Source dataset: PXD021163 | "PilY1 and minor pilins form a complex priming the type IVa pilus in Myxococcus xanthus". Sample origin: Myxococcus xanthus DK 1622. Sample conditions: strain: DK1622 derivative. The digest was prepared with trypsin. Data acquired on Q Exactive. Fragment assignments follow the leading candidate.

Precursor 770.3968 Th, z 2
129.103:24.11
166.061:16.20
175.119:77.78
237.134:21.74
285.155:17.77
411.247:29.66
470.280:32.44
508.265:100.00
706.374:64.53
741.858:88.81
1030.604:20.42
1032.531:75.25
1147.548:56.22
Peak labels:
175.119 → y1
1032.531 → y9
1147.548 → y10
237.134 → b2
508.265 → b4
Possible peptides:
  VHRDEESGQTIIR (90%)
Calculated mass: 1538.7801 Da
Precursor error: -0.7 ppm
Matched intensity: 53%
Bond coverage: 4 of 12
Species: Myxococcus xanthus
Observed mass: 1538.779 Da